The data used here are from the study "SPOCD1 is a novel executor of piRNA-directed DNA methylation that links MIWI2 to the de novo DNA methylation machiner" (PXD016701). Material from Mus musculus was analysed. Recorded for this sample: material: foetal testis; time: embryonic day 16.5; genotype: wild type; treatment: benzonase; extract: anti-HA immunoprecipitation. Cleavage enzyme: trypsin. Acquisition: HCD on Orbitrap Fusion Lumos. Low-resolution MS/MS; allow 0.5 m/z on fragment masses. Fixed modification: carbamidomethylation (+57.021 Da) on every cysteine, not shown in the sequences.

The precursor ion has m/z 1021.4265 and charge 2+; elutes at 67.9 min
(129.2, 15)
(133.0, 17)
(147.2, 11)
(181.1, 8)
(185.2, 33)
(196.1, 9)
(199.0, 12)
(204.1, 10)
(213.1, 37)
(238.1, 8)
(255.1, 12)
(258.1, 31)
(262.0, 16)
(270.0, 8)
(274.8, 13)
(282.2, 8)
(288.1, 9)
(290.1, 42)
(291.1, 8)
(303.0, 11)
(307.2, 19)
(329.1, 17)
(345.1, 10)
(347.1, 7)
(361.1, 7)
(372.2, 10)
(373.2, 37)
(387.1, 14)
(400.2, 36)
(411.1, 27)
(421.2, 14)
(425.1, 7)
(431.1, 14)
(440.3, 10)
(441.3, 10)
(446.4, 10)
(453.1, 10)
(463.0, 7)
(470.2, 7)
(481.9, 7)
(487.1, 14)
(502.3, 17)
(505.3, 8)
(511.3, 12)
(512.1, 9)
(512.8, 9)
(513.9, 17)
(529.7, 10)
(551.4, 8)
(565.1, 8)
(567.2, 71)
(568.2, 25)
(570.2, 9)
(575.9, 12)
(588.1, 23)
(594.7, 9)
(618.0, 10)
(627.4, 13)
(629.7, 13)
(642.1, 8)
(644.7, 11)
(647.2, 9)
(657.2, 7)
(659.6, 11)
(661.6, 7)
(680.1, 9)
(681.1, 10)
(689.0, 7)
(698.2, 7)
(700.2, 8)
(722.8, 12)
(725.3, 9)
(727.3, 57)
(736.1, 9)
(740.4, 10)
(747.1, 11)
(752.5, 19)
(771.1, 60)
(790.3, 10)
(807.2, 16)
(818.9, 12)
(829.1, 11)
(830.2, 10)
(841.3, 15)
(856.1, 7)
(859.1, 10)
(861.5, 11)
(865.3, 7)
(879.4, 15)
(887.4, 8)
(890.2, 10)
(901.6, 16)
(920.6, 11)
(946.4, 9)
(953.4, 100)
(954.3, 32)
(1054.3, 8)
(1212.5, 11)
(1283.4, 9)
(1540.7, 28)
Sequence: VLCEPCAASTPECPYCK
Confidence: high, 99%
Modified residues: only the fixed ones | Monoisotopic mass: 2040.8413 Da | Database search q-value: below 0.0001 | Protein: Putative E3 ubiquitin-protein ligase UNKL (Unkl, Q5FWH2) | Organism: Mus musculus | Precursor neutral mass: 2040.838 Da | Order not fixed by the main ion series: V1-L2, P5-C6, A8-S9, P11-E12
Labelled peaks: 129.2 is y1-H2O | 147.2 is y1 | 185.2 is a2 | 213.1 is b2 | 290.1 is y2-NH3 | 307.2 is y2 | 345.1 is a3 | 373.2 is b3 | 470.2 is y3 | 502.3 is b4 | 567.2 is y4 | 568.2 is y4 M+1 | 727.3 is y5 | 771.1 is y13 2+ | 953.4 is y7 | 954.3 is y7 M+1 | 1054.3 is y8 | 1212.5 is y10 | 1283.4 is y11 | 1540.7 is y13